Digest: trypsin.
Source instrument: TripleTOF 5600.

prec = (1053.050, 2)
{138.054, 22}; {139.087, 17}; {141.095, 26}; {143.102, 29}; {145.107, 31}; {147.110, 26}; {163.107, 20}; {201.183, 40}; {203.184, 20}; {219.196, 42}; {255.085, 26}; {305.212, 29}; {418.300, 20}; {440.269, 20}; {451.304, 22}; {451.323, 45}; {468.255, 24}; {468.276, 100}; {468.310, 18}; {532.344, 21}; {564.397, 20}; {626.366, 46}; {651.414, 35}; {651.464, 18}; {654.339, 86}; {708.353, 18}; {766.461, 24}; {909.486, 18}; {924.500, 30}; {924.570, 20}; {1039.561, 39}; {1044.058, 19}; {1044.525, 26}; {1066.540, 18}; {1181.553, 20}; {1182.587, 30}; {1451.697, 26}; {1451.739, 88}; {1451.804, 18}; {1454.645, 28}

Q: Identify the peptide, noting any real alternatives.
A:
1. [iTRAQ8plex]-YWPWEDGTN[Deamidated]SLK[iTRAQ8plex]	0.98

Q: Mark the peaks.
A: y1 451.323, y2 564.397, y4 766.461, y7 1039.561, y10 1451.739, b1 468.276, b5 1066.540, b6 1181.553, b9 1454.645, a2 626.366, parent-18^2 1044.058, parent-17^2 1044.525, tag ion 305.212

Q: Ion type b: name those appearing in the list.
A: b1, b5, b6 and b9.